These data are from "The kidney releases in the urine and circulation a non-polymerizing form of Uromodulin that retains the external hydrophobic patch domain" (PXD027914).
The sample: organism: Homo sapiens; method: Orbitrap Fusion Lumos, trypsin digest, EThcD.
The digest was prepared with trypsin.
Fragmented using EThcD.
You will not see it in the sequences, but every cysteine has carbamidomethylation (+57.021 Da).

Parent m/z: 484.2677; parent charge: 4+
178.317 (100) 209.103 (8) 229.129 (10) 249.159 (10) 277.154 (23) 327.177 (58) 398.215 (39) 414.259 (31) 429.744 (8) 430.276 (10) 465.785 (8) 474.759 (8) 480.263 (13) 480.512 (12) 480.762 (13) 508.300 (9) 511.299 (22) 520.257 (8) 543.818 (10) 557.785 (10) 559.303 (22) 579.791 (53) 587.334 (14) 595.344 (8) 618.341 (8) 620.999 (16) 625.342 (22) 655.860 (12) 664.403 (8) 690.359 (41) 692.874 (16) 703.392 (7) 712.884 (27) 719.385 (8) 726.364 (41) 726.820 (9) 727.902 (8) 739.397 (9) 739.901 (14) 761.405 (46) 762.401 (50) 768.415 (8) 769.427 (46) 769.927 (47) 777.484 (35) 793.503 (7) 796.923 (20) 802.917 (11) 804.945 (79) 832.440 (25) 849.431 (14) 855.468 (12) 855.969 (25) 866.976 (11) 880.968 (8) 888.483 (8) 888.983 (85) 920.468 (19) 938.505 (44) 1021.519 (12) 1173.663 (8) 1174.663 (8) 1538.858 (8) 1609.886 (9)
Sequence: HATALNHSATHLLHAALR (secure, 99%)
PTMs: none
Elemental formula: C84H136N30O23
Explained intensity: 63%
Measured neutral mass: 1933.042 Da
Fragment annotation: 888.983 is c17^2, 804.945 is z15^2, 327.177 is c3, 579.791 is c11^2, 762.401 is c7, 769.927 is z14^2 iso1, 761.405 is c14^2, 769.427 is z14^2, 398.215 is c4, 777.484 is z7, 414.259 is z4, 712.884 is z13^2, 832.440 is c16^2, 511.299 is c5, 625.342 is c6, 796.923 is c15^2, 920.468 is c9, 692.874 is c13^2, 587.334 is z11^2, 849.431 is c8, 655.860 is z12^2, 855.468 is z16^2, 1021.519 is c10, 543.818 is z10^2, 430.276 is y4, 1609.886 is z15+H, 508.300 is z9^2, 465.785 is y8^2, 595.344 is y11^2, 1174.663 is z11+H, 664.403 is z6, 209.103 is b2, 1538.858 is z14+H, 1173.663 is z11, 793.503 is y7